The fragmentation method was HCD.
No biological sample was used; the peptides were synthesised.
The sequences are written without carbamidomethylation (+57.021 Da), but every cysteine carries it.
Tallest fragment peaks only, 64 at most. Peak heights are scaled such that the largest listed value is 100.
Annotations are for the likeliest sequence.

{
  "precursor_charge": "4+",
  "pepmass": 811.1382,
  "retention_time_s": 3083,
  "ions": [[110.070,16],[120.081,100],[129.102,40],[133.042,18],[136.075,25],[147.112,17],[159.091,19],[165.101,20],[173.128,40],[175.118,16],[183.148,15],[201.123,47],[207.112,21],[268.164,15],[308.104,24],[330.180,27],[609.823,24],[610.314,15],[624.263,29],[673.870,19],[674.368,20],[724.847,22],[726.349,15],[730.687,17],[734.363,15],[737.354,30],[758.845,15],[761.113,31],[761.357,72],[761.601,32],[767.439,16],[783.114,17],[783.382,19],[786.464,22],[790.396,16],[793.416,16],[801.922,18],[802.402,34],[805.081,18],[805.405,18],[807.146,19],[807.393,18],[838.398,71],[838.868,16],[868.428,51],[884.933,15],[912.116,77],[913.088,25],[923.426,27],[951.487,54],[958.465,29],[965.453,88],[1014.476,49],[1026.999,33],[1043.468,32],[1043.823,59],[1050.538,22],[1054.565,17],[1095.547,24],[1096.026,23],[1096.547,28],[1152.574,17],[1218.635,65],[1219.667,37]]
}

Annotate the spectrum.
120.081 imm. F; 965.453 y24(3+); 912.116 y23(3+); 761.357 y25(4+) M+1; 838.398 y7; 1218.635 y11; 951.487 y8; 868.428 y22(3+); 1014.476 y25(3+); 201.123 b2; 173.128 a2; 129.102 y1-H2O; 802.402 y14-H2O(2+); 1026.999 y17(2+); 761.601 y25(4+) M+2; 761.113 y25(4+); 737.354 y6; 958.465 y16(2+); 624.263 y5; 330.180 b3-H2O; 609.823 y11(2+); 308.104 internal FC; 1050.538 y9; 674.368 y12(2+) M+1; 673.870 y12(2+); 133.042 imm. C(cam); 147.112 y1; 730.687 y18(3+); 110.070 imm. H; 884.933 y15(2+); 268.164 internal PAV

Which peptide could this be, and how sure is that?
LSFCMSNVIHHFFCDKPAVITLTCSEK
How sure: very strong